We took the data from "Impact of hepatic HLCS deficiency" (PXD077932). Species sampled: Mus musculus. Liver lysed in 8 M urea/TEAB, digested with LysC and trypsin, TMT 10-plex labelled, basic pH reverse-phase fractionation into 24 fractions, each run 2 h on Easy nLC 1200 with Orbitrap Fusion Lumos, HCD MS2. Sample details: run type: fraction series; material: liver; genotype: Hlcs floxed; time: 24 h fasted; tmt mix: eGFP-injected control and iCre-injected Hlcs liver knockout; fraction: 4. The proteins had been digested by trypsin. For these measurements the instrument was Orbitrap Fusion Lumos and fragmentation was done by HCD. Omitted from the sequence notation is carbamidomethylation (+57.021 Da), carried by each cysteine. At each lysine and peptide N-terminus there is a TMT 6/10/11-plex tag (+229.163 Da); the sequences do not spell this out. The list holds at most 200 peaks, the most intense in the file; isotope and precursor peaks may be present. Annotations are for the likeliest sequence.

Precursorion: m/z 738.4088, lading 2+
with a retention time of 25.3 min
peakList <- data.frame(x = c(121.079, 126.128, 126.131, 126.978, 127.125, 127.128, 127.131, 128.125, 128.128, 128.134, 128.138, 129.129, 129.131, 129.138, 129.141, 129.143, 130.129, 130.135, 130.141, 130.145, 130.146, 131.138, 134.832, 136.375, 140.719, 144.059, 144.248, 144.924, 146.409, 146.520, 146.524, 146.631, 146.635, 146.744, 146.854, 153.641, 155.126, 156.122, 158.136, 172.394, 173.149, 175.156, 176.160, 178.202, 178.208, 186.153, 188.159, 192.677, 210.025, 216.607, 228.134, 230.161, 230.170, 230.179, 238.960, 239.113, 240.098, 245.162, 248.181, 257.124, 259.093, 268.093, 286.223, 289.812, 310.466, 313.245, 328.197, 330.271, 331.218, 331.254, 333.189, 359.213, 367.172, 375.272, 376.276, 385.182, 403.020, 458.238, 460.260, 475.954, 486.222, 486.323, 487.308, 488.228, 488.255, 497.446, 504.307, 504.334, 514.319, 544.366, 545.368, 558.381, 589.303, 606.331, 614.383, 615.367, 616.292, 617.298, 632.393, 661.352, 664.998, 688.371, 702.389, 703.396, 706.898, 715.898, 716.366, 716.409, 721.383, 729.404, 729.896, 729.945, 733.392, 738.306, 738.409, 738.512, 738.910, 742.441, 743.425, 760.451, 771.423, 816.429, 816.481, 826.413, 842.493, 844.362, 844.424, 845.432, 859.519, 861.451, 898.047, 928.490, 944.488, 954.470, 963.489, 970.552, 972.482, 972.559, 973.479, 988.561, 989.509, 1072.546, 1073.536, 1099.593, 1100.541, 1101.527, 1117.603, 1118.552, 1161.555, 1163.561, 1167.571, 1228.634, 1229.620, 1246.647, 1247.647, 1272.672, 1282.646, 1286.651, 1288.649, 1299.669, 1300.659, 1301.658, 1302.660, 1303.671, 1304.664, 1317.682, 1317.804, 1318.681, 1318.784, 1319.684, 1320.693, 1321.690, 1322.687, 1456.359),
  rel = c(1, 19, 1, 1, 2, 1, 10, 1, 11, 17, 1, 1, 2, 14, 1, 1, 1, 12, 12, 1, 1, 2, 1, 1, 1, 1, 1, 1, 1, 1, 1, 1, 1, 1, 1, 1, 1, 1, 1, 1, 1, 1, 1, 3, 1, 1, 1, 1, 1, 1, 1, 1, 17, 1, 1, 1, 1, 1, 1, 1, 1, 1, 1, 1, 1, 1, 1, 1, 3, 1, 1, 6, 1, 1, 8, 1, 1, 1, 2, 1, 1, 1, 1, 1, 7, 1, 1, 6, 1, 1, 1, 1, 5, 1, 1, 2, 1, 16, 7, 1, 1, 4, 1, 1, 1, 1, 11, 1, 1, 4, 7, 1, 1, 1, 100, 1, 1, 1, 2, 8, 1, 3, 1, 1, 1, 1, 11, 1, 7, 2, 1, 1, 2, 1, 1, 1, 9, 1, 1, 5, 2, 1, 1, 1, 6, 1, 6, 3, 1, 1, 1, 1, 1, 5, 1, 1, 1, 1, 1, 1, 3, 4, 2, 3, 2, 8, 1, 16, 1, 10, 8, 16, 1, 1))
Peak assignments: 376.276 y1; 504.334 y2; 632.393 y3; 760.451 y4; 859.519 y5; 988.561 y6; 1117.603 y7; 359.213 b1; 488.255 b2; 617.298 b3; 716.366 b4; 844.424 b5; 972.482 b6; 1100.541 b7; 486.323 y2-H2O; 487.308 y2-NH3; 614.383 y3-H2O; 615.367 y3-NH3; 742.441 y4-H2O; 743.425 y4-NH3; 842.493 y5-NH3; 970.552 y6-H2O; 1099.593 y7-H2O; 826.413 b5-H2O; 954.470 b6-H2O; 331.218 a1; 460.260 a2; 589.303 a3; 688.371 a4; 816.429 a5; 944.488 a6; 1072.546 a7; 729.404 precursor-H2O^2; 729.896 precursor-NH3^2; 738.409 precursor^2; 228.134 int VQ; 257.124 int QQ; 259.093 int EE; 385.182 int QQQ; 486.222 int EEVQ; 230.170 whole tag; 126.128 reporter; 126.131 reporter; 127.125 reporter; 127.128 reporter; 127.131 reporter; 128.125 reporter; 128.128 reporter; 128.134 reporter; 128.138 reporter; 129.129 reporter; 129.131 reporter; 129.138 reporter; 129.141 reporter; 129.143 reporter; 130.129 reporter; 130.135 reporter; 130.141 reporter; 130.145 reporter; 130.146 reporter; 131.138 reporter; 738.910 precursor^2 isotope; 845.432 b5 isotope; 973.479 b6 isotope
Best match: EEEVQQQK
Match confidence: 99%
Modified residues: only the fixed ones; Chemical formula: C57[13C]8H108N14[15N]2O22; Calculated mass: 1474.8033 Da; Matched intensity: 75%; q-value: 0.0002; Precursor neutral mass: 1474.803 Da; Residues whose order the peaks leave open: none